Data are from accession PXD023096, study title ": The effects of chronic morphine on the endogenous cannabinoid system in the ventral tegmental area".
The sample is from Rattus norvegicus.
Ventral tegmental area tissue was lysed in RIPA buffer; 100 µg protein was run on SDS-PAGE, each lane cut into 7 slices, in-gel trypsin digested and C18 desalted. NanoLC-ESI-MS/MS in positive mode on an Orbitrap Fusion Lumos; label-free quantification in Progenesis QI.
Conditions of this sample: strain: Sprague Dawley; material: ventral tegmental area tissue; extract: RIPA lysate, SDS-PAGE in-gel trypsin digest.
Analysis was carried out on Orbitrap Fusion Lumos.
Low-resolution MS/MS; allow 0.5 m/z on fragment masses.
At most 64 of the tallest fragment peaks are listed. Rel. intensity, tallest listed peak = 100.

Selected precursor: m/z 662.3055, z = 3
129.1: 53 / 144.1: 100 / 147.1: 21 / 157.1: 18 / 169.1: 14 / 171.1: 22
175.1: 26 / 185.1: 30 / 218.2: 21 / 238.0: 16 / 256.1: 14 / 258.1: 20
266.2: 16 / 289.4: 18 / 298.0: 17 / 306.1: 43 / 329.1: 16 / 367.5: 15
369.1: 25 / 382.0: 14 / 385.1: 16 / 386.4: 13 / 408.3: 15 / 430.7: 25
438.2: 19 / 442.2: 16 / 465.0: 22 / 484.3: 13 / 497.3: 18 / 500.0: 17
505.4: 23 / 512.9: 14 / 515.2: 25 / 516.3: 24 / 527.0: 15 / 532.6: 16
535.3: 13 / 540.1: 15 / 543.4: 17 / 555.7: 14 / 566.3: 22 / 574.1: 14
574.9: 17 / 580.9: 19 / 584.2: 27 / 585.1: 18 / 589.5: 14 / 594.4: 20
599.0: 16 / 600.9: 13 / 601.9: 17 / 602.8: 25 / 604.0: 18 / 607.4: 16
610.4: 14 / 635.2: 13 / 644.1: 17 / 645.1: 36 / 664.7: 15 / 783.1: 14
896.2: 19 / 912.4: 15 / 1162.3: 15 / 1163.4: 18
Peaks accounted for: 147.1 (y1); 218.2 (y2); 515.2 (y5); 555.7 (y10++); 185.1 (b2); 256.1 (b3); 385.1 (b4); 484.3 (b5); 129.1 (y1-H2O); 329.1 (y3-H2O); 238.0 (b3-H2O); 157.1 (a2)
Suggested sequence: SPAEVKS[Phospho]PVEAKS[Phospho]PAEAK
Match probability: 98%
Alternative assignments: none
Share of listed intensity explained: 20%
Cleavages seen: 8 of 17
Source protein: Neurofilament heavy polypeptide (Nefh, P16884)
Position in protein: 606-623
Species: Rattus norvegicus
Neutral mass: 1983.895 Da
Residues the ladder does not order: S1-P2, K6-P8, V9-S13, P14-E16